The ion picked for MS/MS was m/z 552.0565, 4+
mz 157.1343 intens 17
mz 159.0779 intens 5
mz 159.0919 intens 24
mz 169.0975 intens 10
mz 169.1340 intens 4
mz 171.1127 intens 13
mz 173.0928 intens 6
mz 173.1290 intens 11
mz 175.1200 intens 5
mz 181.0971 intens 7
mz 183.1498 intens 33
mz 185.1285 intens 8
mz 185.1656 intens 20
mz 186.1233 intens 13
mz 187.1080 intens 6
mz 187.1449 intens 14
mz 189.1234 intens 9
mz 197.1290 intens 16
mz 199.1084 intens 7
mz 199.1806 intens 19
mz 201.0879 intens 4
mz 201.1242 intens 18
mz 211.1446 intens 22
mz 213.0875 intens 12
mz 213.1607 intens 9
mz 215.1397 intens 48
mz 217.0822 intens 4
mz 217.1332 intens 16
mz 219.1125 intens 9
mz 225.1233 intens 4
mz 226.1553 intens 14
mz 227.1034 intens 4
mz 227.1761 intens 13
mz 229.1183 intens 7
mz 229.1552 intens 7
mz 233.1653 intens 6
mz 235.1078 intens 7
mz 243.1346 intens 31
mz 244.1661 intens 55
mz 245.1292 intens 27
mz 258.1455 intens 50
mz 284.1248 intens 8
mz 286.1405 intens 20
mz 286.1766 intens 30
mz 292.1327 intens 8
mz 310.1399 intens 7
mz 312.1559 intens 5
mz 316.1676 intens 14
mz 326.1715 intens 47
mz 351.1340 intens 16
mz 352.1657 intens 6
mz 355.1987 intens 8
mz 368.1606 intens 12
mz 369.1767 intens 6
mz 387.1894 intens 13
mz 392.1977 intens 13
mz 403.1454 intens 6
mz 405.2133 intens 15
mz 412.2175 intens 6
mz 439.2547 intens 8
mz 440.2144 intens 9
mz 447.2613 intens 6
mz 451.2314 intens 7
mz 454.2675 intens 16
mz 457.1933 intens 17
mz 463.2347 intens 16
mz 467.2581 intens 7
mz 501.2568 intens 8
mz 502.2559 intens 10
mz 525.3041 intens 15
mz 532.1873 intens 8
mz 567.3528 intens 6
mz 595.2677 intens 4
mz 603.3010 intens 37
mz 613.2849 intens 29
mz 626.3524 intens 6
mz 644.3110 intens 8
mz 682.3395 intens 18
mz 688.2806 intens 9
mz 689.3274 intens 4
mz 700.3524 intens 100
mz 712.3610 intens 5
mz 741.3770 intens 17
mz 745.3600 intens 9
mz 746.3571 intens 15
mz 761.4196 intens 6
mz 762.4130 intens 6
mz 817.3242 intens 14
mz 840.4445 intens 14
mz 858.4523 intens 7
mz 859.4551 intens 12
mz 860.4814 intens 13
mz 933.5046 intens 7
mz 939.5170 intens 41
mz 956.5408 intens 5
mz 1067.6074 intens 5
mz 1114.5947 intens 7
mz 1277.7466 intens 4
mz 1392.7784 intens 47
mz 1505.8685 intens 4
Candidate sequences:
1. KPADITDVVKPIDLPTEEPK (almost certain)
PTMs: none
Elemental formula: C99H165N23O33
Calculated mass: 2204.1940 Da
Error: +1.3 ppm
Backbone bonds with an ion: 15 of 19
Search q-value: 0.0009
Precursor neutral mass: 2204.197 Da
Order taken from the database: K1-P2, A3-D4, P11-I12, P19-K20
Fragment assignments:
ion	m/z
y3^2	187.1080
b2	226.1553
y2	244.1661
int PAD	284.1248
int PID	326.1715
y3-H2O	355.1987
b4	412.2175
int PIDL	439.2547
int KPID	454.2675
int PTEE	457.1933
y4	502.2559
b5	525.3041
y5	603.3010
int PADITD	613.2849
b6	626.3524
y6-H2O	682.3395
y6	700.3524
b7	741.3770
b8	840.4445
b9	939.5170
b10	1067.6074
b12	1277.7466
b13	1392.7784
b14	1505.8685

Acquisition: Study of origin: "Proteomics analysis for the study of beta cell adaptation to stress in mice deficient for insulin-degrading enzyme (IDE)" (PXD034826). Origin (species): Mus musculus. Conditions of this sample: strain: NOD; material: pancreatic islets. For digestion, trypsin was used. Acquisition was done on timsTOF. Multiply charged fragments may be listed at their singly charged m/z, since the data were charge-deconvoluted.